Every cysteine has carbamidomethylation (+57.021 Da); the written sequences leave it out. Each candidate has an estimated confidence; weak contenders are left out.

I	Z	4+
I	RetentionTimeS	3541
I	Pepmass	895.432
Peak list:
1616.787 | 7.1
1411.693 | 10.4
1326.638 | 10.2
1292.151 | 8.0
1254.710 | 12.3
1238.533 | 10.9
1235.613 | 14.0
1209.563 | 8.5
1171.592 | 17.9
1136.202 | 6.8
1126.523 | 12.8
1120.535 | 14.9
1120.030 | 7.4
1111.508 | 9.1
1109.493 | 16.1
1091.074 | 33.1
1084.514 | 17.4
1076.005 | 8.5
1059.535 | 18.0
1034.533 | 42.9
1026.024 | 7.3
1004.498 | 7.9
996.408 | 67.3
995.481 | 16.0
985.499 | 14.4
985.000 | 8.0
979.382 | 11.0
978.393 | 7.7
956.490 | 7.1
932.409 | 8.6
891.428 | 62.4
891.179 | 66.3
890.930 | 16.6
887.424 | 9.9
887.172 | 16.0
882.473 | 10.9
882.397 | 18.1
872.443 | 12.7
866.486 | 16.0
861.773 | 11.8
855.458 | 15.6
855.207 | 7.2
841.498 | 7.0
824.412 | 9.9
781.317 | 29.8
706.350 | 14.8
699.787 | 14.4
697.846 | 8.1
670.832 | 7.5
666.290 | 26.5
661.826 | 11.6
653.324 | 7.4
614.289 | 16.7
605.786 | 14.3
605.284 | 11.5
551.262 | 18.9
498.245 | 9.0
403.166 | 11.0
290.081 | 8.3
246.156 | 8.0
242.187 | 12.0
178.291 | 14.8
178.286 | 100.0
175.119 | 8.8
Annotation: 175.119 [y1], 246.156 [y2], 290.081 [int CE], 403.166 [int LCE], 498.245 [b10 2+], 551.262 [y5], 605.284 [b12-H2O 2+], 605.786 [b12-H2O 2+ isotope], 614.289 [b12 2+], 661.826 [b13-H2O 2+], 666.290 [y6], 670.832 [b13 2+], 699.787 [y12 2+], 706.350 [b14 2+], 781.317 [y7], 861.773 [b25 3+], 872.443 [b17 2+], 882.397 [b9], 890.930 [precursor-H2O 4+], 891.179 [precursor-NH3 4+], 891.428 [precursor-NH3 4+ isotope], 932.409 [y9-CH4SO], 956.490 [b19 2+], 978.393 [y9-H2O], 979.382 [y9-NH3], 985.000 [b20 2+], 985.499 [b20 2+ isotope], 995.481 [b10], 996.408 [y9], 1026.024 [b21-NH3 2+], 1034.533 [b21 2+], 1076.005 [y20-NH3 2+], 1084.514 [y20 2+], 1091.074 [b22 2+], 1109.493 [y10], 1111.508 [y21-NH3 2+], 1120.030 [y21 2+], 1120.535 [y21 2+ isotope], 1126.523 [b11], 1209.563 [b12-H2O], 1235.613 [b24 2+], 1238.533 [y11], 1292.151 [b25 2+], 1411.693 [b14]
Call: GGHTEATIDLMTLAGFKPAGVLCELTNDDGTM[Oxidation]AR - 99%
Modified residues: oxidation on M32
Molecular formula: C150H244N42O53S3
Calculated monoisotopic mass: 3577.6851 Da
Explained intensity: 71%
Cleavages seen: 19 of 33
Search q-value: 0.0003
Species: Escherichia coli
Measured neutral mass: 3577.699 Da

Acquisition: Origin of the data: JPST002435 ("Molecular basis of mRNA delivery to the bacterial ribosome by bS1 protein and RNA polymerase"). Taxon: Escherichia coli. Sample conditions: fraction: peptide SEC fraction 5. Proteins were proteolysed with trypsin. Acquisition: HCD on Orbitrap Fusion Lumos.